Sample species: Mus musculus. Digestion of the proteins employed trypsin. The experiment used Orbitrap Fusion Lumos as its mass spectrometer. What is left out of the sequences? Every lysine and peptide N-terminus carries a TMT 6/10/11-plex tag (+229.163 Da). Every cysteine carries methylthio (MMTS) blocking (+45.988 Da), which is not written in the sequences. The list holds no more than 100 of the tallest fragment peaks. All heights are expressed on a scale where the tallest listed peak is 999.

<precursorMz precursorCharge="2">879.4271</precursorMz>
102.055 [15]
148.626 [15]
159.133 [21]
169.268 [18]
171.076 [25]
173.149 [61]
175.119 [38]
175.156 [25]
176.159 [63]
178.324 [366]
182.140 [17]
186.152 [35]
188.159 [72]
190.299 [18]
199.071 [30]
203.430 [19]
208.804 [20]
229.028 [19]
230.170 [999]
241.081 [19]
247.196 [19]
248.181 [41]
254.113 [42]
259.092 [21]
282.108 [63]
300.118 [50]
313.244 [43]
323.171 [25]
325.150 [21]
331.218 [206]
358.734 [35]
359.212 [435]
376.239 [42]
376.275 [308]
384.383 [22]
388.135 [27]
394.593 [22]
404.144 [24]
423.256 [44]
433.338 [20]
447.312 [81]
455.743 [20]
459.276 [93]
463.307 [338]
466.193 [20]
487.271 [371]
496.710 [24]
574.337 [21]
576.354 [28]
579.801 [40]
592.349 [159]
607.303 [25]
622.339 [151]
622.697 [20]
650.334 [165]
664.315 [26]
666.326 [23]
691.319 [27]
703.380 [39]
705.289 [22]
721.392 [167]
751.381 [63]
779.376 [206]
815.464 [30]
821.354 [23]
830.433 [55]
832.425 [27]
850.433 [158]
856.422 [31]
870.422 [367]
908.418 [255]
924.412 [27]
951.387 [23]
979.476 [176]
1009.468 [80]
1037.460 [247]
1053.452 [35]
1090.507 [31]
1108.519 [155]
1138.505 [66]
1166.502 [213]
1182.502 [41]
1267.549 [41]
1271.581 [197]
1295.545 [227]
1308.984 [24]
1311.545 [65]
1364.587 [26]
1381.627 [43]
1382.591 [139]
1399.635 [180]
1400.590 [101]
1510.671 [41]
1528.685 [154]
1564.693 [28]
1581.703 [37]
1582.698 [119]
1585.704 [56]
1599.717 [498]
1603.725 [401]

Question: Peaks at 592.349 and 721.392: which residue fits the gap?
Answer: Here the gap is 129.043, a match for glutamine (Q) with deamidation with its residue mass of 129.043.

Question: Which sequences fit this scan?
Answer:
1) EQYEEEQ(deam)ESK (prob. 99%)

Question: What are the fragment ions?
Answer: E immonium at 102.055, cleaved tag at 230.170, int. EE-H2O at 241.081, int. EE at 259.092, a1 at 331.218, b1 at 359.212, y1 at 376.275, int. EEE at 388.135, a2 at 459.276, y2 at 463.307, b2 at 487.271, y3-H2O at 574.337, y3 at 592.349, a3 at 622.339, b3 at 650.334, y9-H2O++ at 691.319, y4-H2O at 703.380, y4 at 721.392, a4 at 751.381, b4 at 779.376, y5-H2O at 832.425, y5 at 850.433, precursor-H2O++ at 870.422, b5 at 908.418, y6 at 979.476, a6 at 1009.468, b6 at 1037.460, y7-H2O at 1090.507, y7 at 1108.519, a7 at 1138.505, b7 at 1166.502, a8 at 1267.549, y8 at 1271.581, b8 at 1295.545, y9-H2O at 1381.627, y9 at 1399.635

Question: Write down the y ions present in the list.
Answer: y1, y2, y3, y4, y5, y6, y7, y8 and y9.